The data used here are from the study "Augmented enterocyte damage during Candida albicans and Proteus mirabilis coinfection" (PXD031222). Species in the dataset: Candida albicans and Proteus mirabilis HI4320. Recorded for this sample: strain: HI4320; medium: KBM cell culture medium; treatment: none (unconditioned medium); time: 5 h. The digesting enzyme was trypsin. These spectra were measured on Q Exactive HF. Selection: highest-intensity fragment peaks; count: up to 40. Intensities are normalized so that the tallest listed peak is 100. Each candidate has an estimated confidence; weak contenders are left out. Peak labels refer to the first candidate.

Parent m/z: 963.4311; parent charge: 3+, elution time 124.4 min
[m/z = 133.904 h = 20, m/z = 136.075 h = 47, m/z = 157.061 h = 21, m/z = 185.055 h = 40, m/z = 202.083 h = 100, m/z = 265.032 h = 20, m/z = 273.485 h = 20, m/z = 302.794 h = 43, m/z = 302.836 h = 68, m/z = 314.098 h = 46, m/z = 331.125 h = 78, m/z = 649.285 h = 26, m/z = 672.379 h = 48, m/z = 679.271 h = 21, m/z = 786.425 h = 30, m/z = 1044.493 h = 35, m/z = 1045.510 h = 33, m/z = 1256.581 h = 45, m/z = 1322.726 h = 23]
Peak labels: 202.083 b_2 | 331.125 b_3 | 672.379 y_6-CH4SO | 136.075 Y immonium | 314.098 b_3-NH3 | 185.055 b_2-NH3 | 786.425 y_7-CH4SO | 679.271 b_6
Rank 1: SNEYANLVGGDRYEPDEENPM(+15.99)LGFR
P(correct): 60%